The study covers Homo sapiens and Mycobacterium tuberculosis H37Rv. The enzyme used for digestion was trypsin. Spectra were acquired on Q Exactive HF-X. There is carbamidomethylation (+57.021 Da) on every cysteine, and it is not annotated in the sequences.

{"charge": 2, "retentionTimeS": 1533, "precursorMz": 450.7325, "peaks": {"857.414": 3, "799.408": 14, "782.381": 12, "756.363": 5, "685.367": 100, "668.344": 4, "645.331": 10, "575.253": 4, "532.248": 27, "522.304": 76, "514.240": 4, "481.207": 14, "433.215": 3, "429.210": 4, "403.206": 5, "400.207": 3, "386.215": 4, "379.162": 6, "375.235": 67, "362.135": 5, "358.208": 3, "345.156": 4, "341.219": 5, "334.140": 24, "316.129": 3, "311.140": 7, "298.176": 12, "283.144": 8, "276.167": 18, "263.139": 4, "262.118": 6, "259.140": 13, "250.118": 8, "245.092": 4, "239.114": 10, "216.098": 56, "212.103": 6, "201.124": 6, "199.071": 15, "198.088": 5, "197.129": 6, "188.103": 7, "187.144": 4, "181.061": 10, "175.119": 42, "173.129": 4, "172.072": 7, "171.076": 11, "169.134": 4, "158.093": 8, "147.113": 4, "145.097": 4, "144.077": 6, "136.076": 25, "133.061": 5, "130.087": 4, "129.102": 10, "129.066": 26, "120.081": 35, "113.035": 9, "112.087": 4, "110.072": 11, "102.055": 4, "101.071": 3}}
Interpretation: TNYFVTR
Certainty: 0.99
Modifications: none | Chemical formula: C41H61N11O12 | Monoisotopic mass: 899.4501 Da | Precursor mass error: +0.4 ppm | Explained intensity: 65% | Cleavages seen: 6 of 6 | From protein: NAD-specific glutamate dehydrogenase (gdh, O53203) | Location: 753-759 | Species: Mycobacterium tuberculosis | Neutral mass: 899.450 Da
Peak assignments: 175.119 y1, 276.167 y2, 375.235 y3, 522.304 y4, 685.367 y5, 799.408 y6, 400.207 y6²⁺, 216.098 b2, 379.162 b3, 158.093 y1-NH3, 259.140 y2-NH3, 358.208 y3-NH3, 668.344 y5-NH3, 782.381 y6-NH3, 198.088 b2-H2O, 199.071 b2-NH3, 362.135 b3-NH3, 188.103 a2, 173.129 internal VT-CO, 201.124 internal VT, 283.144 internal YF-CO, 311.140 internal YF, 112.087 immonium R-NH3, 120.081 immonium F, 136.076 immonium Y